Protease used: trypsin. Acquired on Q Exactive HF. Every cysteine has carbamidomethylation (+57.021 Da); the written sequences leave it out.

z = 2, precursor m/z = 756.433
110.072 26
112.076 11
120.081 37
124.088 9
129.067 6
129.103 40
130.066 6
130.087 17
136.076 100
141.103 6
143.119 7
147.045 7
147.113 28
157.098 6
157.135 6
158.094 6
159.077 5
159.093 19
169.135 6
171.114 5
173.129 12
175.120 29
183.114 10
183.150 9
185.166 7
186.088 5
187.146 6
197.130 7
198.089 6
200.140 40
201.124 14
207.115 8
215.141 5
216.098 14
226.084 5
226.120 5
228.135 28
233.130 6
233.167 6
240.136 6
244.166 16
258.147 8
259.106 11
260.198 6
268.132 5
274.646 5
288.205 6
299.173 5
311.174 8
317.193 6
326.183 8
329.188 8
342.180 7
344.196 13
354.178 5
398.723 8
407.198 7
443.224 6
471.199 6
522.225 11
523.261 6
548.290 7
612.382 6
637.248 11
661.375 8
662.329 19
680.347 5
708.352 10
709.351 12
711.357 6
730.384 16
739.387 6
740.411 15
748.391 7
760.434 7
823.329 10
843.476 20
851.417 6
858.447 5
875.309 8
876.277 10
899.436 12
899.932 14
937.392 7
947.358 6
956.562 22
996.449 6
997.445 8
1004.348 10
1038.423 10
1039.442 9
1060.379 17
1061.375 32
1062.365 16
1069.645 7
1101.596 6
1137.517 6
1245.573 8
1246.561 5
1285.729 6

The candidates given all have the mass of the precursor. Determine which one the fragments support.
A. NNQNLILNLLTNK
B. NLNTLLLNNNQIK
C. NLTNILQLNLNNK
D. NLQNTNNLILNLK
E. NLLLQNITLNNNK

Candidate B.

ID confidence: 0.99
Labelled peaks: 129.103 (y_1-H2O), 130.087 (y_1-NH3), 147.113 (y_1), 200.140 (a_2), 228.135 (b_2), 260.198 (y_2), 342.180 (b_3), 443.224 (b_4), 730.384 (y_6), 843.476 (y_7), 956.562 (y_8), 1069.645 (y_9)